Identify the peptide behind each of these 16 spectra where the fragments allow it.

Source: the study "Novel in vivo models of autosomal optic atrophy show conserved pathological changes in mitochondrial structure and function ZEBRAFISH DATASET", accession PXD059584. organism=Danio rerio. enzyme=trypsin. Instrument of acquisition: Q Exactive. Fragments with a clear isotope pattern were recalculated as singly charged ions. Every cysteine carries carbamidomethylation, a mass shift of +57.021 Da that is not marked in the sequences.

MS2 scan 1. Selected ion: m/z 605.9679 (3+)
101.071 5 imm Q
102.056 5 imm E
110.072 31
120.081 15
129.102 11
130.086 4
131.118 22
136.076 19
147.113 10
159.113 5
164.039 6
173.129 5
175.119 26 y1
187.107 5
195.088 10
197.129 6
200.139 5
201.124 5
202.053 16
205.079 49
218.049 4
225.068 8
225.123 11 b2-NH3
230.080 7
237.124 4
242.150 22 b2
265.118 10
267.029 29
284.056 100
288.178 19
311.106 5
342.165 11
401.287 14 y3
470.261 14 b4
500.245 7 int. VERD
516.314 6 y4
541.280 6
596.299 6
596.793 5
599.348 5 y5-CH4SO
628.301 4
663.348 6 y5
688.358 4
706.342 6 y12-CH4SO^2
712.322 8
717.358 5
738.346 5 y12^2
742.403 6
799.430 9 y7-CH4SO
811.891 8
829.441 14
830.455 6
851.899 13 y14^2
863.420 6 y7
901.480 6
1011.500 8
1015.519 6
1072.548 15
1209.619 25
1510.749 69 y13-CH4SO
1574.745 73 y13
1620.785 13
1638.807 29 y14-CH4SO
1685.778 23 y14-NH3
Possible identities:
1. IQVERDPDAEM[Oxidation]DIIR | 99%
Formula: C75H126N22O28S
Intensity explained: 39%
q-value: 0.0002
Neutral mass: 1814.882 Da
Order not fixed by the main ion series: R5-D8, A9-E10

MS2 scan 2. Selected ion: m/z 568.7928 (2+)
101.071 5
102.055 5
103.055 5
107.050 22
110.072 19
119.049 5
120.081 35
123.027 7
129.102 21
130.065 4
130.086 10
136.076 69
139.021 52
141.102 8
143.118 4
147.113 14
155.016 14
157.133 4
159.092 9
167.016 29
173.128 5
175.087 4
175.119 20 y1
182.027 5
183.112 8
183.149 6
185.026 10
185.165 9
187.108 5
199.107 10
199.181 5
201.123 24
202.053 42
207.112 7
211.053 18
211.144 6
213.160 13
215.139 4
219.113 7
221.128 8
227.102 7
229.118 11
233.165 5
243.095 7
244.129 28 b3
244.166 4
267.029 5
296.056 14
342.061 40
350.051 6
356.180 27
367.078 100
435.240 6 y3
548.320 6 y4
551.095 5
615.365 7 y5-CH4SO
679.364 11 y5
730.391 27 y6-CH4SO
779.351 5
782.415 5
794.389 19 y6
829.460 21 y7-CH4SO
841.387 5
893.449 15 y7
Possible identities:
1. SGVVDMLIM[Oxidation]R | 90%
Formula: C47H85N13O15S2
Intensity explained: 17%
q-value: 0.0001
Neutral mass: 1135.571 Da
Order not fixed by the main ion series: S1-V3, I8-M9

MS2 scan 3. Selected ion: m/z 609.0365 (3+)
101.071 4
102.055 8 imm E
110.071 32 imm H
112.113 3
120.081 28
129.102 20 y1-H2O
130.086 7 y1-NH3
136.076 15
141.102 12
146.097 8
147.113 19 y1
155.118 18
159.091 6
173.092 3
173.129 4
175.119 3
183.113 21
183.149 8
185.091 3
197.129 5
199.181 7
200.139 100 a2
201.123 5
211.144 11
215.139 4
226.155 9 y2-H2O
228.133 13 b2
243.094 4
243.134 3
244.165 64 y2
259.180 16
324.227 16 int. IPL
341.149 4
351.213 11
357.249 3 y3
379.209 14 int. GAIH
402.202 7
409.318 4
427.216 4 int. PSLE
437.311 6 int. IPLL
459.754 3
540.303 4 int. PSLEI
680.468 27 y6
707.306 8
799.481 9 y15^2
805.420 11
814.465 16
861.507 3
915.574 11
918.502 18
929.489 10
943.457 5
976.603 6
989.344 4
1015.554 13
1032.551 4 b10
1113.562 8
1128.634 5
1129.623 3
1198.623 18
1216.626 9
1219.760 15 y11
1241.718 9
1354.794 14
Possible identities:
1. NIGAIHPSLEIPLLIPK | 90%
Formula: C86H145N21O22
Intensity explained: 49%
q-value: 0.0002
Neutral mass: 1824.088 Da
Order not fixed by the main ion series: N1-I2, G3-H6, P7-E10, P12-L14

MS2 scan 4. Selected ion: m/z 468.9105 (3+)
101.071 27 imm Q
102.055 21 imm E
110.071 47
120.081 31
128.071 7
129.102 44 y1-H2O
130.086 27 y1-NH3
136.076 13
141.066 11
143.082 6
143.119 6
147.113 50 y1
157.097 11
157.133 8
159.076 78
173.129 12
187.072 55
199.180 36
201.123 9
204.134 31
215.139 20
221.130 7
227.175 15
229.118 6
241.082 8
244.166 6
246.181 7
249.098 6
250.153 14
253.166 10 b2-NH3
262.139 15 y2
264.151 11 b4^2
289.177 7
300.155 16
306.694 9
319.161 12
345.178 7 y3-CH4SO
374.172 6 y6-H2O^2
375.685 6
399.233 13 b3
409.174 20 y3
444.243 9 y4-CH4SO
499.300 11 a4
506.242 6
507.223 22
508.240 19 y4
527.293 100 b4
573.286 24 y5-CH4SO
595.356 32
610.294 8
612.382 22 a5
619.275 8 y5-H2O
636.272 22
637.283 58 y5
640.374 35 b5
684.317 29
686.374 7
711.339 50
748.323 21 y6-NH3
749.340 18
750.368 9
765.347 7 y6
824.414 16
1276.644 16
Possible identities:
1. IREQLQEVM[Oxidation]DK | 99%
Formula: C58H101N17O21S
Intensity explained: 44%
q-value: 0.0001
Neutral mass: 1403.710 Da
Order not fixed by the main ion series: I1-E3

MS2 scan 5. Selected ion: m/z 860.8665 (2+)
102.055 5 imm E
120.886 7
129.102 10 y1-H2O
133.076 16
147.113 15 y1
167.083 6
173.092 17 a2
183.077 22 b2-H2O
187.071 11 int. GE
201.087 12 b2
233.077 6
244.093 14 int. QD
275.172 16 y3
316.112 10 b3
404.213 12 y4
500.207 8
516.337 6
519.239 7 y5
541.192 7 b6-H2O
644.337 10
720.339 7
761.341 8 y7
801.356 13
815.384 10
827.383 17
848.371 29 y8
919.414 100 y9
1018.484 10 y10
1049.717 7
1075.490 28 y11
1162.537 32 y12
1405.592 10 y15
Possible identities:
1. AEDGGESGVASNQDEGAK | 99%
Formula: C66H105N21O33
Intensity explained: 77%
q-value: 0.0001
Neutral mass: 1719.718 Da
Order not fixed by the main ion series: A1-E2, G4-E6, N12-Q13, G16-A17

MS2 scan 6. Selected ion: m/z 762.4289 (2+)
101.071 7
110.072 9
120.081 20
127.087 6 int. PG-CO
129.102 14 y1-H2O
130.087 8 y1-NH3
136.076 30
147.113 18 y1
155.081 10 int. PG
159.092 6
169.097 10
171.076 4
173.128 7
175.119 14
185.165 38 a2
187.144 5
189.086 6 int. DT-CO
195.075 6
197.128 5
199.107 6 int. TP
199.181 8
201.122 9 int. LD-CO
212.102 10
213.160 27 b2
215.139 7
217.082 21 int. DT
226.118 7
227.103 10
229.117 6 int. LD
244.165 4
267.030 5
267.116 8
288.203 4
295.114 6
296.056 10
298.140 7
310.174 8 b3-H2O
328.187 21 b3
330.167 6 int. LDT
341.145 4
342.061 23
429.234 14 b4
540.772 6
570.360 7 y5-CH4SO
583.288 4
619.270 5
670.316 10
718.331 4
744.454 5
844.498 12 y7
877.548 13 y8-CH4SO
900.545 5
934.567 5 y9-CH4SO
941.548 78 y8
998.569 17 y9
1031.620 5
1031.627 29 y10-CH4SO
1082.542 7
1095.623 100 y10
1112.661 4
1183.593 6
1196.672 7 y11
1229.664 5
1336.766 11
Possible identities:
1. VLDTPGPPLNLM[Oxidation]IK | 99%
Formula: C69H118N16O20S
Intensity explained: 61%
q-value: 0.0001
Neutral mass: 1522.843 Da
Order not fixed by the main ion series: V1-L2, P8-I13

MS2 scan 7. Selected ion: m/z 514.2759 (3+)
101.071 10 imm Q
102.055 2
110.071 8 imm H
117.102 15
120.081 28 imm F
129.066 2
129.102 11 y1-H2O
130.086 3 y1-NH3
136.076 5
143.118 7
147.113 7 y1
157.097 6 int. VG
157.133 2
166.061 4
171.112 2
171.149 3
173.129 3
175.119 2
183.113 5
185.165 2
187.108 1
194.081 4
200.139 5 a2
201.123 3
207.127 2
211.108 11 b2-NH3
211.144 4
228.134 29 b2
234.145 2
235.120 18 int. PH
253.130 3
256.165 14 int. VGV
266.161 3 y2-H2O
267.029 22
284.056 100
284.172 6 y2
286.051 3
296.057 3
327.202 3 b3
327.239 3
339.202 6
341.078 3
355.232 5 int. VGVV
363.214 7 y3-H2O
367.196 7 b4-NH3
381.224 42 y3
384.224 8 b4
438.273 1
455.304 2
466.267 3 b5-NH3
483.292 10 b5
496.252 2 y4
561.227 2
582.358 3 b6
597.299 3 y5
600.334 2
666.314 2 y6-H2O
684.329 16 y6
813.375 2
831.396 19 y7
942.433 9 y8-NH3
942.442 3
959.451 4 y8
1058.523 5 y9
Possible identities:
1. VQVGVVQFSTDPHK | 99%
Formula: C69H109N19O21
Intensity explained: 58%
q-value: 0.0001
Neutral mass: 1539.806 Da
Order not fixed by the main ion series: V1-Q2

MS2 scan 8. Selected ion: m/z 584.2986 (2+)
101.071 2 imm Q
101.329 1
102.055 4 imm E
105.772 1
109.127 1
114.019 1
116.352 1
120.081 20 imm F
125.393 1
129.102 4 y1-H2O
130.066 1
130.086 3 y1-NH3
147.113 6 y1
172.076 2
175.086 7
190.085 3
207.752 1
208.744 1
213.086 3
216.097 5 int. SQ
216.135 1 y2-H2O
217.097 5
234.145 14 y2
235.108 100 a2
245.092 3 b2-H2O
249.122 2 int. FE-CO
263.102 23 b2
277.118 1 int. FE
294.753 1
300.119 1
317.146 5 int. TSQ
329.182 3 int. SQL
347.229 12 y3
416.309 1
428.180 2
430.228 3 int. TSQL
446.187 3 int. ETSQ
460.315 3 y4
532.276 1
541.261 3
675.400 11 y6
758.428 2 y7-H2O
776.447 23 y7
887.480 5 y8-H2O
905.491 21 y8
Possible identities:
1. DFETSQLLSK | 99%
Formula: C51H82N12O19
Intensity explained: 87%
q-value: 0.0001
Neutral mass: 1166.583 Da
Order not fixed by the main ion series: D1-F2, S5-Q6

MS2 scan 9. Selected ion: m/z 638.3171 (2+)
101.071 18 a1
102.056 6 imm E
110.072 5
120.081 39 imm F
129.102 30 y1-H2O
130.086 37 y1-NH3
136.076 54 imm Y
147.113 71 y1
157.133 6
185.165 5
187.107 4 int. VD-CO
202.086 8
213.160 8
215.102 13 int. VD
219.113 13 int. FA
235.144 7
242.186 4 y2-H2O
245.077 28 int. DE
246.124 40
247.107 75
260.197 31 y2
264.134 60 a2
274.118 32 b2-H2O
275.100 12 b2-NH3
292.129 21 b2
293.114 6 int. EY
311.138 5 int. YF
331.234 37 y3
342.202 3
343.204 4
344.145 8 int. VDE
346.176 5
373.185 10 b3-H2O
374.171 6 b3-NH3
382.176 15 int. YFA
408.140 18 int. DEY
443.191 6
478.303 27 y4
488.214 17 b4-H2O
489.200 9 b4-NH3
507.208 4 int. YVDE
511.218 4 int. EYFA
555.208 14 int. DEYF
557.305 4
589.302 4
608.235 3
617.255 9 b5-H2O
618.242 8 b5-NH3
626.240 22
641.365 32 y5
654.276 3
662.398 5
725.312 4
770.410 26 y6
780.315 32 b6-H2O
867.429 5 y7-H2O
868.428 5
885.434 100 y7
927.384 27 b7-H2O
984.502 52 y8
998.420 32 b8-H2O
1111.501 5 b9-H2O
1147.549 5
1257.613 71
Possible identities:
1. QYVDEYFAIK | 99%
Formula: C61H86N12O18
Intensity explained: 77%
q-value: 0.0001
Neutral mass: 1274.620 Da
Order not fixed by the main ion series: Q1-Y2

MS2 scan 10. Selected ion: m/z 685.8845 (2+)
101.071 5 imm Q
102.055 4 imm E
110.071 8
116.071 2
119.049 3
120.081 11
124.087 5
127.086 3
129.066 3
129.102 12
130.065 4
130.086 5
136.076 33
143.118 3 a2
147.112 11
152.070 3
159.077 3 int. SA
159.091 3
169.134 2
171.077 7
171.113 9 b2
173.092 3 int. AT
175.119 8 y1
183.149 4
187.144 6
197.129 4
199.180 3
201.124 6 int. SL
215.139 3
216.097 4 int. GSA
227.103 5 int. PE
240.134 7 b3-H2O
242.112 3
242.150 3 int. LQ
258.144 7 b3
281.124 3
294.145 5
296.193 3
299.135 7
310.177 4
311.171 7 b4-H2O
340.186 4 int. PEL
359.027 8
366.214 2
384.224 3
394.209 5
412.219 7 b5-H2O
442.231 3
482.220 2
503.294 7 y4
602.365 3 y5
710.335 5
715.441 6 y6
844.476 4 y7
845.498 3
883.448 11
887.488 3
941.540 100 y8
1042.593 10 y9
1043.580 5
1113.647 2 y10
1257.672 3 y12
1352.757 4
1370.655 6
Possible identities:
1. LGSATPELVSLQR | 99%
Formula: C59H103N17O20
Intensity explained: 50%
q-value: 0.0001
Neutral mass: 1369.754 Da
Order not fixed by the main ion series: S10-Q12

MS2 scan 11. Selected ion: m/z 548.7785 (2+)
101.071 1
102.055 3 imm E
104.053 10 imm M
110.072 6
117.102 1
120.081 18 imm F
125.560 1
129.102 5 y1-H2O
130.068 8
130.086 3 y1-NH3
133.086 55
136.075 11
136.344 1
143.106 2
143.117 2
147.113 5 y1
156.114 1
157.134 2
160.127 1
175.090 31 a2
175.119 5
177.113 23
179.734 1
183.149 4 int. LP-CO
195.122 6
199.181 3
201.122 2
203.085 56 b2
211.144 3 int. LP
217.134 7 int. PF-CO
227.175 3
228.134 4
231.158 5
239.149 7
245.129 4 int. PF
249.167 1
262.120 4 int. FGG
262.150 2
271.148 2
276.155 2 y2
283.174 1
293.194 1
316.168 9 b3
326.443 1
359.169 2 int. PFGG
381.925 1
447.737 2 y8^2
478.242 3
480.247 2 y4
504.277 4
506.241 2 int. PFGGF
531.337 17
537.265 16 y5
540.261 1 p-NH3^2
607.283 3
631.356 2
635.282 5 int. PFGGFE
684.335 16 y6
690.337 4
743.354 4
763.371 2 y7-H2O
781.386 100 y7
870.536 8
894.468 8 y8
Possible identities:
1. MALPFGGFEK | 99%
Formula: C52H77N11O13S
Intensity explained: 60%
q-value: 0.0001
Neutral mass: 1095.542 Da
Order not fixed by the main ion series: M1-A2, G7-F8

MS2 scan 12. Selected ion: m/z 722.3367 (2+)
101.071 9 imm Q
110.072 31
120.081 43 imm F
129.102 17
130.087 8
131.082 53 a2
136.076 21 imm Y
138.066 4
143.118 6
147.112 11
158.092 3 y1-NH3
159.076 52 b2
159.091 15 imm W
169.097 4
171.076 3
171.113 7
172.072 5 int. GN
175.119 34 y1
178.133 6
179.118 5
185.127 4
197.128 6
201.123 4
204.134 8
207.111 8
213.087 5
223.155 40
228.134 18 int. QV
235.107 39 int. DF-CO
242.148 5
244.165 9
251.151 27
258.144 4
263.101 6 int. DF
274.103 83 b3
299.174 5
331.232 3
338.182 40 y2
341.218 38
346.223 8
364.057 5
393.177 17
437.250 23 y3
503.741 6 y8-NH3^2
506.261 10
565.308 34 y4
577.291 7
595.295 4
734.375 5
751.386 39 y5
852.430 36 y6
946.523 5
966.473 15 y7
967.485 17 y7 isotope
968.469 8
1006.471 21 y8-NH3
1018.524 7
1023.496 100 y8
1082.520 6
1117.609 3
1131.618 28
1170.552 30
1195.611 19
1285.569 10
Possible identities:
1. SADFGNTWQVYR | 99%
Formula: C65H90N18O20
Intensity explained: 62%
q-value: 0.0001
Neutral mass: 1442.659 Da
Order not fixed by the main ion series: S1-A2

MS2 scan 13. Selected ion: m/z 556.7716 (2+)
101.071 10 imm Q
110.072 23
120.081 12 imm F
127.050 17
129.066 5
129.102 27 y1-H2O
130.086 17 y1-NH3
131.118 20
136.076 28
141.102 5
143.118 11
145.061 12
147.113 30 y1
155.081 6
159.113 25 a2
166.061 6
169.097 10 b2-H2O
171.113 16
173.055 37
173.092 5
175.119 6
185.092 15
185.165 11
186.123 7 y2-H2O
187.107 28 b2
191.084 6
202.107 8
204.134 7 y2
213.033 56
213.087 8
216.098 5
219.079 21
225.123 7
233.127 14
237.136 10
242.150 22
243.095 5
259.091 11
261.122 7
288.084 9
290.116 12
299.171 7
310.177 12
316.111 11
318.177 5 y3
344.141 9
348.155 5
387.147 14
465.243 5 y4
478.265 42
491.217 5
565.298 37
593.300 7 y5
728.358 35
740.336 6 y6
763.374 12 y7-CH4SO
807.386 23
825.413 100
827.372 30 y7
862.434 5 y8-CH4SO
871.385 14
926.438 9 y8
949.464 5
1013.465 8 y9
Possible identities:
1. VSVSM[Oxidation]QFNGK | 99%
Formula: C47H77N13O16S
Intensity explained: 26%
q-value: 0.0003
Neutral mass: 1111.529 Da
Order not fixed by the main ion series: none

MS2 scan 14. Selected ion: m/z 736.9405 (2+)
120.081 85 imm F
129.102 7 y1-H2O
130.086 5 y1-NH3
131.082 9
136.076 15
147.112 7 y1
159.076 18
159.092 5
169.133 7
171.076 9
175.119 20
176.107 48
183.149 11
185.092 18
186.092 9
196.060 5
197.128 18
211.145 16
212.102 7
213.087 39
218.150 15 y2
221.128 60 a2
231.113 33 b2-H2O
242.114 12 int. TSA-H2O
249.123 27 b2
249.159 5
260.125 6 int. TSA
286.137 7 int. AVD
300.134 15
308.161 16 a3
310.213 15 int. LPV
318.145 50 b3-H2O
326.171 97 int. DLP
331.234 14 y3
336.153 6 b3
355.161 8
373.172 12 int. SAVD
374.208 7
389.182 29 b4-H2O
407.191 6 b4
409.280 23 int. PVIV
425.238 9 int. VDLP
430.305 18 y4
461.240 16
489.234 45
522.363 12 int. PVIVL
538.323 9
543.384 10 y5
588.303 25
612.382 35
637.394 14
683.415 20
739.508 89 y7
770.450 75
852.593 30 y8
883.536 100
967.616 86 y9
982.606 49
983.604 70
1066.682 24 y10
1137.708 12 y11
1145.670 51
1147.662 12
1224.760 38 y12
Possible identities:
1. FTSAVDLPVIVLAK | 99%
Formula: C70H117N15O19
Intensity explained: 51%
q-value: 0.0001
Neutral mass: 1471.866 Da
Order not fixed by the main ion series: F1-T2, P8-V9

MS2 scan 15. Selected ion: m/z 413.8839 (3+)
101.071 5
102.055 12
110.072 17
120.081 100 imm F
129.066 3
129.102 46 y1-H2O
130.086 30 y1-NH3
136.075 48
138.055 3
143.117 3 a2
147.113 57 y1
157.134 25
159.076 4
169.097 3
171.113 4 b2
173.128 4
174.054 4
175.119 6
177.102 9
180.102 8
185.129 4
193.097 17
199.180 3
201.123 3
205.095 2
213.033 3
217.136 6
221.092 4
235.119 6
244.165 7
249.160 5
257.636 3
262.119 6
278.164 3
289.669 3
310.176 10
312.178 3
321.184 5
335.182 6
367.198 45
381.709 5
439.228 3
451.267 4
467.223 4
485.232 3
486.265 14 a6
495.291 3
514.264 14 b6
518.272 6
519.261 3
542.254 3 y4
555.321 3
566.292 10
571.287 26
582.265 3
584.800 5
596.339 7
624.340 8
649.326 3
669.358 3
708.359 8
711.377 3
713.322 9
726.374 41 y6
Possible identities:
1. GLNTGAALTFM[Oxidation]K | 75%
Neutral mass: 1238.630 Da

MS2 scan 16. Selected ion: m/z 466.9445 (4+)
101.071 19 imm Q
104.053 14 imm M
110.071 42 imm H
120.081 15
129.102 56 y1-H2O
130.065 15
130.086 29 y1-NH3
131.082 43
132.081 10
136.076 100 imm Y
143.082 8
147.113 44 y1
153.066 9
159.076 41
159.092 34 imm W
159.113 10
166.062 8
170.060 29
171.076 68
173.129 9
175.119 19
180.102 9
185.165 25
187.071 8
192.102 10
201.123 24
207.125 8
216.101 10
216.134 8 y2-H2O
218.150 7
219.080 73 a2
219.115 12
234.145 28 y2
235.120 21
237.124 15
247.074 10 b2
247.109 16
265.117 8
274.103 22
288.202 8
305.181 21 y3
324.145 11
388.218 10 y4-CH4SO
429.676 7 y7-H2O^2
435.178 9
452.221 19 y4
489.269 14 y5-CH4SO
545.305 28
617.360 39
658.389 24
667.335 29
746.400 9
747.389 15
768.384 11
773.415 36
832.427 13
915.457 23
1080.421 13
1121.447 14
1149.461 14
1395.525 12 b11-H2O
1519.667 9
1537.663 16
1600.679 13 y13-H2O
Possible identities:
1. DMQWHPHGCYTM[Oxidation]ASK | 90%
Formula: C79H113N23O24S3
Intensity explained: 41%
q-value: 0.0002
Neutral mass: 1863.749 Da
Order not fixed by the main ion series: D1-M2, Q3-T11